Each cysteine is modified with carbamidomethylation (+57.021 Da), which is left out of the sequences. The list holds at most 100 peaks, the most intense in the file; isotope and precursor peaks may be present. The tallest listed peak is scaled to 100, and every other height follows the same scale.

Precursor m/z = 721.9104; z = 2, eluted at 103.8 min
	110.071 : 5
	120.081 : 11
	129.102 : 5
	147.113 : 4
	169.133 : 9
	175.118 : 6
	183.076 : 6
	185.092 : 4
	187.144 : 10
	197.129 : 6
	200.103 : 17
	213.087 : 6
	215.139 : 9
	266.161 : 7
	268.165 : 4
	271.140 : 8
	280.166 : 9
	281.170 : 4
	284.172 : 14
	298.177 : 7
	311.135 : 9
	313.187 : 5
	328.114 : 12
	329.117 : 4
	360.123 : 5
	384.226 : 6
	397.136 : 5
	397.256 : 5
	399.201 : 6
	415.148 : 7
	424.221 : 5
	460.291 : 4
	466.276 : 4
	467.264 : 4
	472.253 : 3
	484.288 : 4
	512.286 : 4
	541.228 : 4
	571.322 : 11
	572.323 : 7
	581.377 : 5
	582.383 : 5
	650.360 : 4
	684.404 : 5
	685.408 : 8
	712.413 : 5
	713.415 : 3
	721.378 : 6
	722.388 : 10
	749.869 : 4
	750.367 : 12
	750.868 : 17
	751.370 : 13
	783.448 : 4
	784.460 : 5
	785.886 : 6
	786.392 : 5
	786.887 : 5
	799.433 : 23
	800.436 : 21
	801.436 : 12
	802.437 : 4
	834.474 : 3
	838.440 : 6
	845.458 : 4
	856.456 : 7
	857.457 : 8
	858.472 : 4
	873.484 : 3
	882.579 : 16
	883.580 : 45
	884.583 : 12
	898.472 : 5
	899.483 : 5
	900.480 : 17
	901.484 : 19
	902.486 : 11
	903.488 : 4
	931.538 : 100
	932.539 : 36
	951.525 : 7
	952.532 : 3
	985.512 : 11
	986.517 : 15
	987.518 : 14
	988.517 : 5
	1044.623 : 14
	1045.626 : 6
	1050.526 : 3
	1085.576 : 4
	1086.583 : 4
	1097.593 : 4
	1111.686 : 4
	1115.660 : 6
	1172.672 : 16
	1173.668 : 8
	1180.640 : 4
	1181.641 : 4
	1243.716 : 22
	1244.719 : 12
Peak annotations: {"175.118": "y(1) +R", "650.360": "y(6)", "834.474": "y(8) +AL", "931.538": "y(9) +P", "466.276": "y(9)++", "1044.623": "y(10) +L", "1115.660": "y(11) +A", "1172.672": "y(12) +G", "1243.716": "y(13) +A", "200.103": "b(2) +AQ", "271.140": "b(3) +A", "399.201": "b(5) +GA", "512.286": "b(6) +L", "183.076": "b(2)-NH3", "311.135": "b(4)-NH3", "1180.640": "b(13)-NH3", "484.288": "a(6)", "313.187": "int AGAL", "120.081": "immonium F", "932.539": "y(9) isotope", "1045.626": "y(10) isotope", "1173.668": "y(12) isotope", "1181.641": "b(13)-NH3 isotope", "1244.719": "y(13) isotope"}
Leading candidate: AQAGALPALFSGLAR, 99%
Modifications: none | Formula: C65H107N19O18 | Monoisotopic mass: 1441.8041 Da | Cleavages seen: 8 of 14 | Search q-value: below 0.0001

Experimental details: The sample under study is from Mycobacterium tuberculosis H37Rv. Enzyme: trypsin. Measurements were performed with Orbitrap Eclipse as the instrument.